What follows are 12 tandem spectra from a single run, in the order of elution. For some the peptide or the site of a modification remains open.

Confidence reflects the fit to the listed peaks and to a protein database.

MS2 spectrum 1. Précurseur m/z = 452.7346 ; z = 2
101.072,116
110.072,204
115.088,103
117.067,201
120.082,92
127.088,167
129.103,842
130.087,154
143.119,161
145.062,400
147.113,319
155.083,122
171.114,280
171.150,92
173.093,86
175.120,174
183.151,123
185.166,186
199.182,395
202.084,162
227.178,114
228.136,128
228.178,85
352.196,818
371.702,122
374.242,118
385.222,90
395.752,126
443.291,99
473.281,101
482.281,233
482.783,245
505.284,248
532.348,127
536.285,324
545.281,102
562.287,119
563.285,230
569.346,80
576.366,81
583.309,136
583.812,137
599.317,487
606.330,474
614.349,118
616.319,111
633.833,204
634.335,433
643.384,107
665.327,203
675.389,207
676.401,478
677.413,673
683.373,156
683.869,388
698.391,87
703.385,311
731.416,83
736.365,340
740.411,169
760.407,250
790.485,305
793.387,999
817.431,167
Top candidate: SGGPTMNIK
Confidence in the match: confident
Competing matches: none
Peak annotations:
y1	147.113
y3	374.242
y4	505.284
y5	606.330
y6	703.385
y6++	352.196
y7	760.407
y8	817.431
b2	145.062
b3	202.084
y1-H2O	129.103
y1-NH3	130.087
y7-H2O++	371.702
a2	117.067

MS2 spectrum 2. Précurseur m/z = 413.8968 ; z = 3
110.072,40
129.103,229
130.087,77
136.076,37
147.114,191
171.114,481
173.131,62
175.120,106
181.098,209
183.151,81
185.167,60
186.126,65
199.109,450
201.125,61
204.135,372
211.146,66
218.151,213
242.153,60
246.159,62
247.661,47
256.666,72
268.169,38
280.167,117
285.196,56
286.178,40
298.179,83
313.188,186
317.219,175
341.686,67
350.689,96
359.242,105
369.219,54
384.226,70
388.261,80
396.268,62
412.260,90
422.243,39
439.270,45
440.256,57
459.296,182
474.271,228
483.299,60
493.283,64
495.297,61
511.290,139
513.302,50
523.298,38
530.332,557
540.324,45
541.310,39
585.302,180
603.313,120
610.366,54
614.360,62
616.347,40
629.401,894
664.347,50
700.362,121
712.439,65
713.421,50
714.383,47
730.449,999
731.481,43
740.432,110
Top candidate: GTGKLT[Dehydrated]PEDIAR
Confidence in the match: unlikely
Competing matches: GT[Dehydrated]GKLTPEDIAR [unlikely]
Localization is not certain.
Peak annotations (top candidate):
y1	175.120
y2	246.159
y3	359.242
y4	474.271
y5	603.313
y6	700.362
y6++	350.689
y10++	541.310
b6	540.324
y5-H2O	585.302
y6-H2O++	341.686
b5-H2O	439.270
b5-NH3	440.256
b6-NH3	523.298

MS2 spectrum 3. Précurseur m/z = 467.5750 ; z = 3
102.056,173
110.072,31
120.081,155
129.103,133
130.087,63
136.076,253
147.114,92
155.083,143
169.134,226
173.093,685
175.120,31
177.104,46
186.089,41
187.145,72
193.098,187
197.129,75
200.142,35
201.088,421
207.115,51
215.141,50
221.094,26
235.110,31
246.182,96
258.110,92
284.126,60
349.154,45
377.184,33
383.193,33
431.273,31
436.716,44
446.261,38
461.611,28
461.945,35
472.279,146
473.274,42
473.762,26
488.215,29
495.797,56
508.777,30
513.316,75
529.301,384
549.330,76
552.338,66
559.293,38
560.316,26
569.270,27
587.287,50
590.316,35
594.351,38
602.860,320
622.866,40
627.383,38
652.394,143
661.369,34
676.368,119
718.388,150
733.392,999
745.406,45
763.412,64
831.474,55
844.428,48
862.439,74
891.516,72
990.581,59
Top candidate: GYYANLGTEAGKR with an M+1 precursor
Confidence in the match: probable
Competing matches: none
Peak annotations:
y1	175.120
y4	431.273
y5	560.316
y6	661.369
y7	718.388
y8	831.474
y10++	508.777
y11++	590.316
b2	221.094
a2	193.098
imm(E)	102.056
imm(Y)	136.076

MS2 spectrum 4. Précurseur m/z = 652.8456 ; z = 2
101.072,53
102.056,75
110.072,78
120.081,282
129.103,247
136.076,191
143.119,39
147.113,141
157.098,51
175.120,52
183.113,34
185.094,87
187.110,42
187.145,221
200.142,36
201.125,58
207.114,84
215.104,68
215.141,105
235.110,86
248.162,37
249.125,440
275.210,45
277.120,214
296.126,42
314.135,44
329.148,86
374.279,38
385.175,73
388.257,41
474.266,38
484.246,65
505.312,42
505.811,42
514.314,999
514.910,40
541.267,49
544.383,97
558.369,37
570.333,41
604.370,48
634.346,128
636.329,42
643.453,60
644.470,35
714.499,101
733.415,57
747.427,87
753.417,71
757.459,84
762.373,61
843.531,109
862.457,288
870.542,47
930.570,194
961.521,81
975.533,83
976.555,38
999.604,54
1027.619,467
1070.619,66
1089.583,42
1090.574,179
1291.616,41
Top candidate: VDNLDLSGLETK with an M+1 precursor
Confidence in the match: probable
Competing matches: none
Peak annotations:
y1	147.113
y2	248.162
y6	634.346
y7	747.427
y8	862.457
y9	975.533
y10	1089.583
b2	215.104
b3	329.148
y1-H2O	129.103
a2	187.110
imm(E)	102.056

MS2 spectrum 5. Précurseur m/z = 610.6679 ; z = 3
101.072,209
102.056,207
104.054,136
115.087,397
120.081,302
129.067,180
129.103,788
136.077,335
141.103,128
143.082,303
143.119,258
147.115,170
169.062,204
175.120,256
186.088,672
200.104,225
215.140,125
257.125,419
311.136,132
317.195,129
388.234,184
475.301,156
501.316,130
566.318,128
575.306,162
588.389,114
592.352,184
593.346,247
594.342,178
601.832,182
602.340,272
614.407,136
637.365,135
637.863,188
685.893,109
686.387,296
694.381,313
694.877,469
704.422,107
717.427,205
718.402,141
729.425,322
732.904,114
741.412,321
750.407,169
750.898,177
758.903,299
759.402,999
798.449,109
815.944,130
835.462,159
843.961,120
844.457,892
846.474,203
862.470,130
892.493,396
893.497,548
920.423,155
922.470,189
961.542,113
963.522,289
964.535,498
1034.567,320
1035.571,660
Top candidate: AAGLENAAGLLKEEMRR with an M+1 precursor
Confidence in the match: probable
Competing matches: AAGLEN[Deamidated]AAGLLKEEMRR [unlikely]
Deamidation and a 13C precursor both add about 1 Da.
Peak annotations (top candidate):
y1	175.120
y7	961.542
y9++	566.318
y10++	601.832
y11++	637.365
y12++	694.381
y13++	758.903
y15++	843.961
b2	143.082
b3	200.104
b11-H2O	963.522
b11-NH3	964.535
a2	115.087
imm(E)	102.056
imm(M)	104.054
y11++ 13C	637.863
y12++ 13C	694.877
y13++ 13C	759.402
y15++ 13C	844.457

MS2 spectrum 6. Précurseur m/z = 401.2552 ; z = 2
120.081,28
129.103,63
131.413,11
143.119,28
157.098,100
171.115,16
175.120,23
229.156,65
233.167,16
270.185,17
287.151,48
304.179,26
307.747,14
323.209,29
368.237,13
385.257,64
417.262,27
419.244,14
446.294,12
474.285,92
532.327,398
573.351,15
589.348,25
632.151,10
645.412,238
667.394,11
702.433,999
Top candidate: VGLFRPI
Confidence in the match: confident
Competing matches: none
Peak annotations:
y2	229.156
y3	385.257
y4	532.327
y5	645.412
y5++	323.209
y6	702.433
b2	157.098
b3	270.185
b5	573.351
a2	129.103
internal-GL-CO	143.119
internal-GL	171.115
internal-FR	304.179
internal-LFR	417.262
internal-GLFR	474.285
imm(F)	120.081

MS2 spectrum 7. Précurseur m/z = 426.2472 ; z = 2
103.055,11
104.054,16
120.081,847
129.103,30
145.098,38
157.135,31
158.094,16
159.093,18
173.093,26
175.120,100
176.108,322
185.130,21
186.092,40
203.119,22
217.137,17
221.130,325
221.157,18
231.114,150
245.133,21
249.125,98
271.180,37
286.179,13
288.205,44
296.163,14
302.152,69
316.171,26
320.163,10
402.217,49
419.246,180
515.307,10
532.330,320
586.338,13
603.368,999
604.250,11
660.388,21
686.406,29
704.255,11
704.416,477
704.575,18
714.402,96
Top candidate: FTALMLR
Confidence in the match: confident
Competing matches: none
Peak annotations:
y1	175.120
y2	288.205
y3	419.246
y4	532.330
y5	603.368
y6	704.416
b2	249.125
b3	320.163
y1-NH3	158.094
y2-NH3	271.180
y3-NH3	402.217
y4-NH3	515.307
y5-NH3	586.338
y6-H2O	686.406
b2-H2O	231.114
b3-H2O	302.152
a2	221.130
internal-TA-CO	145.098
internal-AL-CO	157.135
internal-TA	173.093
internal-AL	185.130
internal-LM-CO	217.137
internal-LM	245.133
internal-TAL	286.179
internal-ALM	316.171
imm(M)	104.054
imm(F)	120.081

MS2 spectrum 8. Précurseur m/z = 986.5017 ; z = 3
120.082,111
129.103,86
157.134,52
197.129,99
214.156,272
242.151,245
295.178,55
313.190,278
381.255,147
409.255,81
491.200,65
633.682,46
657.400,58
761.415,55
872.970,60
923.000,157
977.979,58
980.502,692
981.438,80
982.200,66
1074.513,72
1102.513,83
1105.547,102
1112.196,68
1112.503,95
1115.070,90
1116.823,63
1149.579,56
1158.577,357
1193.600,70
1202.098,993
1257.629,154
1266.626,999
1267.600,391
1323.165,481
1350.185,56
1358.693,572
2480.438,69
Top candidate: QLAIESSN[Ammonia-loss]GTETGSDRTQIVTELQQLR
Confidence in the match: unlikely
Competing matches: none
Peak annotations:
y5	657.400
y16++	923.000
y20++	1115.070
y21++	1158.577
y22++	1202.098
y23++	1266.626
y24++	1323.165
y25++	1358.693
b2	242.151
b3	313.190
y21-H2O++	1149.579
y22-NH3++	1193.600
y23-H2O++	1257.629
y25-NH3++	1350.185
b3-H2O	295.178
a2	214.156
prec-H2O+++	980.502

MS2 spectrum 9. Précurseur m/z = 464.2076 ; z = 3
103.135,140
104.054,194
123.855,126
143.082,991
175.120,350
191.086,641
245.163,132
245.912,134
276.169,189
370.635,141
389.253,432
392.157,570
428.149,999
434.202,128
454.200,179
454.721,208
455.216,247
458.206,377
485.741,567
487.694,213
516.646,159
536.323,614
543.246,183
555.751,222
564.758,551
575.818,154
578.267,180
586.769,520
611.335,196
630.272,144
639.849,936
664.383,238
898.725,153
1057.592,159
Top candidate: SMSDPIADFLTR plus a calcium ion in place of two protons (+37.947 Da), site not determined
Confidence in the match: probable
Competing matches: none
Peak annotations:
y1	175.120
y2	276.169
y3	389.253
y4	536.323
y8++	485.741
y10++	586.769
a2	191.086
prec-H2O+++	458.206
imm(M)	104.054

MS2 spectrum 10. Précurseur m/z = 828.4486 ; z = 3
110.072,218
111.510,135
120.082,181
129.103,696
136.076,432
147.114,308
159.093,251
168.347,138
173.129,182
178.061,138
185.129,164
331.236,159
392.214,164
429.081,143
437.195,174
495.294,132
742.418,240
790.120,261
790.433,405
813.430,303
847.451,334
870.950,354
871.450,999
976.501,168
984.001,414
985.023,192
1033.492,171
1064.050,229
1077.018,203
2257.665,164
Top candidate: DLRSDLAQALTERVGDPQWLAK with an M+1 precursor
Confidence in the match: possible
Competing matches: none
Peak annotations:
y1	147.114
y3	331.236
y6	742.418
b15++	813.430
b16++	870.950
y1-H2O	129.103
y15-H2O++	847.451
imm(W)	159.093
b16++ 13C	871.450

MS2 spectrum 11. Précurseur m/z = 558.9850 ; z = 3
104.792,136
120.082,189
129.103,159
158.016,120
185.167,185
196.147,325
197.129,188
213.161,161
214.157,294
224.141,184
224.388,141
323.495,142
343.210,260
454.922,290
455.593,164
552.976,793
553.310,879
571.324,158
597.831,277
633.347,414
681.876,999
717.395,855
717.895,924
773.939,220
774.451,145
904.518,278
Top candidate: QLAPAIVLFEVEAPR plus a sodium ion in place of a proton (+21.982 Da), site not determined
Confidence in the match: probable
Competing matches: none
Peak annotations:
y3	343.210
y5	571.324
y10++	597.831
y11++	633.347
y12++	681.876
y12+++	454.922
y13++	717.395
y14++	773.939
b2-H2O	224.141
a2	214.157
prec-H2O+++	552.976
prec-NH3+++	553.310
internal-IV-CO	185.167
internal-IV	213.161
imm(F)	120.082
y13++ 13C	717.895

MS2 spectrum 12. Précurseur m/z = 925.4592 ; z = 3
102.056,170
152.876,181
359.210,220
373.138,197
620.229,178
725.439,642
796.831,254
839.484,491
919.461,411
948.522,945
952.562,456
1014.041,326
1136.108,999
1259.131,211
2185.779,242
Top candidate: QEDMPFMPDGTPIEIVLNPLGVPSR with a sodium ion in place of a proton (+21.982 Da) (unlocalised)
Confidence in the match: possible
Competing matches: none
Peak annotations:
y3	359.210
y7	725.439
y8	839.484
y9	952.562
y18++	948.522
y19++	1014.041
y21++	1136.108
y23++	1259.131
b3	373.138
prec-H2O+++	919.461
imm(E)	102.056

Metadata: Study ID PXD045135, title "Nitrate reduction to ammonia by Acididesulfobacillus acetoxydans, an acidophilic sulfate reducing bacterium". Sample organism: Acididesulfobacillus acetoxydans. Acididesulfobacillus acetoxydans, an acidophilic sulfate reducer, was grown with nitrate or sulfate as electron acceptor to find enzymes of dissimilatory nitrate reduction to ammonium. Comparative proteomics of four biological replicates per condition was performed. Recorded for this sample: strain: DSM 29876; material: cells; medium: anoxic basal medium with glycerol and yeast extract; time: mid-exponential phase; treatment: nitrate as electron acceptor (20 mM nitrate). For digestion, trypsin was used. Which instrument and fragmentation? Orbitrap Exploris 480 and HCD.